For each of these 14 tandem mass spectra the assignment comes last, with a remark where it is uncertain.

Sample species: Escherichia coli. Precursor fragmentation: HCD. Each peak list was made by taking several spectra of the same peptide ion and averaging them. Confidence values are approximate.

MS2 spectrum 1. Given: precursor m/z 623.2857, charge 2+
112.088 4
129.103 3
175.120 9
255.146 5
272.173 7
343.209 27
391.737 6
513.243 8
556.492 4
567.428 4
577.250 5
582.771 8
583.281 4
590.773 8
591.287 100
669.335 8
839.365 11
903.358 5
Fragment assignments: 175.12 y1, 272.17 y2, 343.21 y3, 669.34 y6, 577.25 b5, 903.36 b8, 255.15 y2-NH3, 513.24 b5-CH4SO, 839.37 b8-CH4SO, 591.29 parent-CH4SO²⁺, 112.09 R-NH3 immonium
Rank 1: RM(ox)TGDNPDAPR - 0.90
Mods: oxidation on M2; Order not shown by the fragments: R1-D5, N6-D8

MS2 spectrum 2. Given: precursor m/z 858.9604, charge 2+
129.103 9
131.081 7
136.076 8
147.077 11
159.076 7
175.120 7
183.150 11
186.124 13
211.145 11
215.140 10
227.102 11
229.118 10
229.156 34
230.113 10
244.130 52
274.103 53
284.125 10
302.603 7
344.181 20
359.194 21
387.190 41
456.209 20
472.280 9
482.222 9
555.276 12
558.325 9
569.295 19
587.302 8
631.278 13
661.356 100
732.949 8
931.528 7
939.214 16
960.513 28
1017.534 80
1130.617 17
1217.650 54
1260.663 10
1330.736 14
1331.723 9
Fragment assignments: 960.51 y8, 1017.53 y9, 1130.62 y10, 1217.65 y11, 1330.74 y12, 159.08 b2, 274.10 b3, 387.19 b4, 587.30 b6, 129.10 y1-H2O, 569.30 b6-H2O, 131.08 a2, 359.19 a4, 229.12 int(DL), 1331.72 y12 13C
Rank 1: SADLISIGPMLQGMRK - 0.90
Mods: none; Order not shown by the fragments: S1-A2, P9-K16

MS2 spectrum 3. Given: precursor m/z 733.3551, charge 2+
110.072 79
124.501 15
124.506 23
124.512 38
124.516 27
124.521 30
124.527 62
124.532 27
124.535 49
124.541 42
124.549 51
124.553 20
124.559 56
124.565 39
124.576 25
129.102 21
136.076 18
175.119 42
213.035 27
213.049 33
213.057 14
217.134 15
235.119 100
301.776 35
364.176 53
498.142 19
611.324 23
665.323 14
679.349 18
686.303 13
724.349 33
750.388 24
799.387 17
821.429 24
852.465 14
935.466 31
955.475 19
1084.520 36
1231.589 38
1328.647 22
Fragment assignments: 175.12 y1, 679.35 y6, 750.39 y7, 821.43 y8, 935.47 y9, 724.35 parent-H2O²⁺
Rank 1: SGSAN(deam)LNAAAATFNR - 0.90
Mods: deamidation on N5; Order not shown by the fragments: S1-L6, A10-N14
Probable second peptide in the scan: HPFEGVLHNMER (2+), giving 235.12 b2, 686.30 y5, 799.39 y6, 955.48 y8, 1084.52 y9, 1231.59 y10, 1328.65 y11

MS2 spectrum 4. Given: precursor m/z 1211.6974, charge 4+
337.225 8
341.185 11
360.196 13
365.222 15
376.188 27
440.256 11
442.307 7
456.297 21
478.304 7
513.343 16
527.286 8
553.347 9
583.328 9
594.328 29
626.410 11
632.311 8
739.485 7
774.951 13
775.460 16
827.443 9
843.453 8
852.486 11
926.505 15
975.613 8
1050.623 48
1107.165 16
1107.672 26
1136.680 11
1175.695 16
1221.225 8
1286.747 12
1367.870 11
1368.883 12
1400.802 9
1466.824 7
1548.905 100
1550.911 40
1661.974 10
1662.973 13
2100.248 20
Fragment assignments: 456.30 y4, 626.41 y6, 739.49 y7, 975.61 y9, 1175.70 y11, 1548.91 y14, 774.95 y14²⁺, 1661.97 y15, 2100.25 y19, 1050.62 y19²⁺, 1107.17 y20²⁺, 1221.23 y22²⁺, 1286.75 y23²⁺, 1400.80 y25²⁺, 442.31 b4, 513.34 b5, 1367.87 b13, 1136.68 b20²⁺, 775.46 y14²⁺ 13C, 1107.67 y20²⁺ 13C, 1368.88 b13 13C, 1662.97 y15 13C
Rank 1: SKLIAPLALTIFVWVFLMN(deam)LMDLLPIDLLPYIAEHVLGLPALR - 0.90
Mods: deamidation on N19; Order not shown by the fragments: S1-I4, P6-V13, W14-M18, N19-L20, D22-L23, P25-L28, P30-I32, A33-E34, H35-V36, G38-L39, P40-R43

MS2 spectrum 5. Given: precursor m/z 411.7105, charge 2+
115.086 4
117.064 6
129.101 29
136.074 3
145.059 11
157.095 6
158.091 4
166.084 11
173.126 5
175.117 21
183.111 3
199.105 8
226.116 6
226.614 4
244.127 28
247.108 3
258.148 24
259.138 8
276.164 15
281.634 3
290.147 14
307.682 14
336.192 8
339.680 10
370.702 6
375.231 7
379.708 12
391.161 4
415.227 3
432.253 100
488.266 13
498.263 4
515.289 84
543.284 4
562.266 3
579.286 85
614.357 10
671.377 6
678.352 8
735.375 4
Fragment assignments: 175.12 y1, 276.16 y2, 375.23 y3, 432.25 y4, 579.29 y5, 290.15 y5²⁺, 678.35 y6, 339.68 y6²⁺, 735.38 y7, 145.06 b2, 244.13 b3, 391.16 b4, 158.09 y1-NH3, 259.14 y2-NH3, 415.23 y4-NH3, 515.29 y5-CH4SO, 258.15 y5-CH4SO²⁺, 281.63 y5-NH3²⁺, 614.36 y6-CH4SO, 307.68 y6-CH4SO²⁺, 671.38 y7-CH4SO, 226.12 b3-H2O, 117.06 a2, 379.71 parent-CH4SO²⁺, 129.10 int(GV-CO), 157.10 int(GV), 247.11 int(VM(ox))
Rank 1: SGVM(ox)GVTR - 0.99
Mods: oxidation on M4; Order not shown by the fragments: none

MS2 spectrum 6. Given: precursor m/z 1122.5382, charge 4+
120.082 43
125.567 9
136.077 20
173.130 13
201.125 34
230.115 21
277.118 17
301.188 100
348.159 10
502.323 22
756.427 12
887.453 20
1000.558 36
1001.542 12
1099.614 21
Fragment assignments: 301.19 y3, 756.43 y7, 887.45 y8, 1000.56 y9, 1099.61 y10, 201.13 b2, 173.13 a2, 277.12 int(FE), 348.16 int(FEA), 120.08 F immonium, 136.08 Y immonium
Rank 1: SIFEAEGYDVFEATDGAEMHQILSEYDINLVIMDINLPGK - 0.60

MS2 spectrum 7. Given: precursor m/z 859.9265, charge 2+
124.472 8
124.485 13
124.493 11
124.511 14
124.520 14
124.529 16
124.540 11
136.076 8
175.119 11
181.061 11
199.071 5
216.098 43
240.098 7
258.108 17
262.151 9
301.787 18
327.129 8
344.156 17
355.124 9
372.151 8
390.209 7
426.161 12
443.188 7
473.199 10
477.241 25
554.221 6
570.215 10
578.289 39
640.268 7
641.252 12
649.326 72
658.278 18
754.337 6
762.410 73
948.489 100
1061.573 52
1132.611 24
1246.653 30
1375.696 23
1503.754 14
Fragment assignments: 175.12 y1, 262.15 y2, 390.21 y3, 477.24 y4, 578.29 y5, 649.33 y6, 762.41 y7, 948.49 y8, 1061.57 y9, 1132.61 y10, 1246.65 y11, 1375.70 y12, 1503.75 y13, 216.10 b2, 344.16 b3, 473.20 b4, 658.28 b6, 199.07 b2-NH3, 327.13 b3-NH3, 570.22 b5-NH3, 640.27 b6-H2O, 641.25 b6-NH3, 754.34 b7-NH3, 240.10 int(QE-H2O), 258.11 int(QE), 372.15 int(QEN), 443.19 int(QENA)
Rank 1: SQQENALWLATSQSR - 0.99
Mods: none; Order not shown by the fragments: S1-Q2

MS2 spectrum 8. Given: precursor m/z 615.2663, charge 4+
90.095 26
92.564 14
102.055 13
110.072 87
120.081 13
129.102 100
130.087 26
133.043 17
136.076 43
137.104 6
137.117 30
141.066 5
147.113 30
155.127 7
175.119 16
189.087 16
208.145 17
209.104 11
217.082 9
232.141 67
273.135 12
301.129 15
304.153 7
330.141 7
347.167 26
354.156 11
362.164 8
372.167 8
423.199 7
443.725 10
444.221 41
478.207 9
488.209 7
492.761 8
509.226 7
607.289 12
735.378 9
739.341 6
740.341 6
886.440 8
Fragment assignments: 175.12 y1, 232.14 y2, 347.17 y3, 444.22 y4, 607.29 y5, 735.38 y6, 217.08 b2, 488.21 b4, 330.14 y3-NH3, 189.09 a2, 102.06 E immonium, 133.04 C(cam) immonium, 136.08 Y immonium
Rank 1: SEDRPKDEC(cam)ETC(cam)CIKYPN(deam)GR - 0.90
Mods: carbamidomethylation on C9, carbamidomethylation on C12 and deamidation on N18; Order not shown by the fragments: S1-E2, D3-R4, P5-I14

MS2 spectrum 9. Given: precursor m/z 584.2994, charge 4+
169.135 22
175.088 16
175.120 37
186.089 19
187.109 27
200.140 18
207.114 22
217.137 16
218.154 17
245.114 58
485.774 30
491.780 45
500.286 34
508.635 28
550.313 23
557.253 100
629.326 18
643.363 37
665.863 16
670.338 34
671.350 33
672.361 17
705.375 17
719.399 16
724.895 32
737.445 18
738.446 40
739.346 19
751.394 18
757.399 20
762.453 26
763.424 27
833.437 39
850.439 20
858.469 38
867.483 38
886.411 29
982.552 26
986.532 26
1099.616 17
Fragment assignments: 175.12 y1, 500.29 y4, 629.33 y5, 858.47 y7, 986.53 y8, 1099.62 y9, 550.31 y9²⁺, 643.36 y11²⁺, 724.90 y12²⁺, 557.25 b5, 670.34 b6, 886.41 b8, 187.11 int(SV)
Rank 1: RMPGDLSEYSVIQTKEPLDR - 0.99
Mods: none; Order not shown by the fragments: R1-D5, S7-E8, S10-V11, T14-K15, P17-D19

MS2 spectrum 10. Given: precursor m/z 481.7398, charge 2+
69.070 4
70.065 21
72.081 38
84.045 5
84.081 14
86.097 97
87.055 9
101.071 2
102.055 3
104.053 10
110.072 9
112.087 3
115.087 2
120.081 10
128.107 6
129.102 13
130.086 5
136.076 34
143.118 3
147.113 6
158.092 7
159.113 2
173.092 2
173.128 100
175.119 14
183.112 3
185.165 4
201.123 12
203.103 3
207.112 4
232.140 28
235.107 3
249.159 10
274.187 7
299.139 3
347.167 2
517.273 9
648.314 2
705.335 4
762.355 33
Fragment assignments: 175.12 y1, 232.14 y2, 347.17 y3, 517.27 y5, 648.31 y6, 705.34 y7, 762.36 y8, 201.12 b2, 158.09 y1-NH3, 183.11 b2-H2O, 173.13 a2, 86.10 L/I immonium, 104.05 M immonium, 112.09 R-NH3 immonium
Rank 1: SIGGMGLDGR - 0.99
Mods: none; Order not shown by the fragments: S1-I2, G6-L7

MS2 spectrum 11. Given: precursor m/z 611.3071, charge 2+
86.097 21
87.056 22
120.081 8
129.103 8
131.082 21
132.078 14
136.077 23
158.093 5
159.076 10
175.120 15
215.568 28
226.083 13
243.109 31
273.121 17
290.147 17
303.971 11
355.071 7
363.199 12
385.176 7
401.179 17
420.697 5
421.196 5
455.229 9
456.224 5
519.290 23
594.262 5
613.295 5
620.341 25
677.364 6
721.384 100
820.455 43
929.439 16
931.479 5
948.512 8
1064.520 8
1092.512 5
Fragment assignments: 175.12 y1, 363.20 y3, 519.29 y5, 620.34 y6, 721.38 y7, 820.46 y8, 948.51 y9, 159.08 b2, 158.09 y1-NH3, 931.48 y9-NH3, 131.08 a2
Rank 1: SAN(deam)QVTTGVTSR - 0.99
Mods: deamidation on N3; Order not shown by the fragments: S1-A2, G8-V9, T10-S11

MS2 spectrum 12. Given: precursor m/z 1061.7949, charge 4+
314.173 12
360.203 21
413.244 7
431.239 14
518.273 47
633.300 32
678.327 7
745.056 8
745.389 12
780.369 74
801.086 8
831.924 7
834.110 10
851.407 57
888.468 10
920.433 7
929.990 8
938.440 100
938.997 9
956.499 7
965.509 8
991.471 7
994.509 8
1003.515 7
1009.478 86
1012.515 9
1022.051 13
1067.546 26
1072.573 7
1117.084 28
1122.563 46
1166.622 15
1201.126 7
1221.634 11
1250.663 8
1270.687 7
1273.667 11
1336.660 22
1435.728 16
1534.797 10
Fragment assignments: 360.20 y3, 431.24 y4, 518.27 y5, 633.30 y6, 780.37 y7, 851.41 y8, 938.44 y9, 1009.48 y10, 1122.56 y11, 1221.63 y12, 1336.66 y13, 888.47 y17²⁺, 1003.52 y19²⁺, 920.43 y9-H2O, 991.47 y10-H2O, 994.51 y19-H2O²⁺, 314.17 int(IAE)
Rank 1: RPIPLIAETGGMN(deam)AMIVDSSALTEQVVIDVLASAFDSAGQR - 0.90
Mods: deamidation on N13; Order not shown by the fragments: R1-L22, T23-E24, Q25-I28, G39-R41

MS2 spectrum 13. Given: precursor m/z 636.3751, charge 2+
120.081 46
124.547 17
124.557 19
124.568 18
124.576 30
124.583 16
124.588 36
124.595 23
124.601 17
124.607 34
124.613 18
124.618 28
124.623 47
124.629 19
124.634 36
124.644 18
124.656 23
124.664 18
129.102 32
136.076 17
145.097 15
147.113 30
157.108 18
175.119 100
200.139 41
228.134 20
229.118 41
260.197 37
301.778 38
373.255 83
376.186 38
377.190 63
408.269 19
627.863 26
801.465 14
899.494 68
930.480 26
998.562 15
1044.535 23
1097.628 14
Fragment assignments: 175.12 y1, 373.26 y3, 899.49 b8, 998.56 b9, 1097.63 b10, 157.11 y1-H2O, 627.86 parent-NH3²⁺
Rank 1: RVTVQSLDVVR - 0.90
Mods: none; Order not shown by the fragments: R1-D8

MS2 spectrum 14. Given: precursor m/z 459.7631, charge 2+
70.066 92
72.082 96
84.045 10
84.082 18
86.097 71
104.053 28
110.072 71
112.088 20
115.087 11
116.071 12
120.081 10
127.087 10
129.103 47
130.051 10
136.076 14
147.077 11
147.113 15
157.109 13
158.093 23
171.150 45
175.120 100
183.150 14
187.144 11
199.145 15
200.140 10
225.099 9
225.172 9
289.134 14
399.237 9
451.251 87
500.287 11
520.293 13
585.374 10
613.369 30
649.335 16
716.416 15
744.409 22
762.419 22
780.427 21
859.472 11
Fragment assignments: 175.12 y1, 520.29 y4, 649.34 y5, 762.42 y6, 399.24 b3, 500.29 b4, 613.37 b5, 744.41 b6, 157.11 y1-H2O, 158.09 y1-NH3, 289.13 y2-NH3, 585.37 a5, 716.42 a6, 451.25 parent-NH3²⁺, 84.05 E-H2O immonium, 86.10 L/I immonium, 104.05 M immonium, 112.09 R-NH3 immonium
Rank 1: RIETLMR - 0.99
Mods: none; Order not shown by the fragments: none